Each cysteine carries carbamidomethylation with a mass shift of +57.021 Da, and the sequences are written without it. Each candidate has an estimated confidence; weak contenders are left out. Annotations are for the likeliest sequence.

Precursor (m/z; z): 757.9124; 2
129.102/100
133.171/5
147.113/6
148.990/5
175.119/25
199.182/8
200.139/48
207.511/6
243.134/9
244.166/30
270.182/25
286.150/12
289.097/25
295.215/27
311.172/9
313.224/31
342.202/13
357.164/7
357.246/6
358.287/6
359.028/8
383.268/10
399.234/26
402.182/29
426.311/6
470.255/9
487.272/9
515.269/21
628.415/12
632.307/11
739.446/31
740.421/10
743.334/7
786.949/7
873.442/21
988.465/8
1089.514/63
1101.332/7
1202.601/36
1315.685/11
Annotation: 129.102 [y1-H2O] | 1089.514 [y9] | 200.139 [b2] | 1202.601 [y10] | 313.224 [b3] | 295.215 [b3-H2O] | 873.442 [y7] | 632.307 [y5] | 1315.685 [y11] | 988.465 [y8] | 743.334 [y6-NH3] | 426.311 [b4] | 147.113 [y1]
Best candidate: AKLITDLQDQNQK
Match confidence: 99%
Chemical formula: C64H111N19O23
Precursor mass error: +0.1 ppm
Protein: Kinesin-1 heavy chain (KIF5B, P33176)
Protein's organism: Homo sapiens
Neutral mass: 1513.810 Da
Order taken from the database: A1-K2, L7-Q8, D9-Q12

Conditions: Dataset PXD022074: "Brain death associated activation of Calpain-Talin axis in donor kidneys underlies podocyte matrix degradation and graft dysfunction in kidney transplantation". Sample from Homo sapiens. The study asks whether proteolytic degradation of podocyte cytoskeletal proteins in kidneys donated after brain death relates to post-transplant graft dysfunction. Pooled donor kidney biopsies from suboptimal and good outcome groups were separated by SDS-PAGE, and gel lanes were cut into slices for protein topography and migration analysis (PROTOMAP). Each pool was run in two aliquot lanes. Sample details: run type: fraction series; material: kidney cortex biopsy, pooled; fraction: gel slice 07. Proteins were subjected to digestion with trypsin. Measured on Q Exactive HF.